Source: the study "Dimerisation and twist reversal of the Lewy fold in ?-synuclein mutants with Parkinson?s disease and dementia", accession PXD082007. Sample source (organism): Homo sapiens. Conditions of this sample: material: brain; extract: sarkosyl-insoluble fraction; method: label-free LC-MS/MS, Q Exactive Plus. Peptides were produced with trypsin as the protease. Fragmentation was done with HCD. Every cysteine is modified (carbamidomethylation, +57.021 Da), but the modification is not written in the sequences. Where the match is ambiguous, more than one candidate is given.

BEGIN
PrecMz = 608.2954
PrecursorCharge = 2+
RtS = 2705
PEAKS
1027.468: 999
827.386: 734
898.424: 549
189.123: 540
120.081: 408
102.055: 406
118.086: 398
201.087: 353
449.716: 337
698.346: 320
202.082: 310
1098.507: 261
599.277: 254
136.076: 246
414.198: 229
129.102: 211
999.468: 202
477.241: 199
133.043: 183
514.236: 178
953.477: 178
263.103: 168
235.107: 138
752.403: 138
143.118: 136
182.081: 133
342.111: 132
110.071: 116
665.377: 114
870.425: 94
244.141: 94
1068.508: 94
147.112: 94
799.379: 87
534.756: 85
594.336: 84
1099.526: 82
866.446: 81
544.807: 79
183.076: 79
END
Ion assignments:
120.081: imm F
129.102: y1-18
136.076: imm Y
147.112: y1
235.107: a2
263.103: b2
477.241: y8^2
534.756: y9^2
594.336: y4
599.277: parent-18^2
665.377: y5
752.403: y6
866.446: y7
953.477: y8
1068.508: y9
Possible identities: {"FDSNSAYRQK": 0.90}
Bonds covered: 7 of 9 | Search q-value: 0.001 | Source protein: Succinate--CoA ligase [ADP-forming] subunit beta, mitochondrial (SUCLA2, Q9P2R7) | Species: Homo sapiens | Measured neutral mass: 1214.576 Da | Cleavage: one end was not made by the enzyme | Residues the ladder does not order: Y7-Q9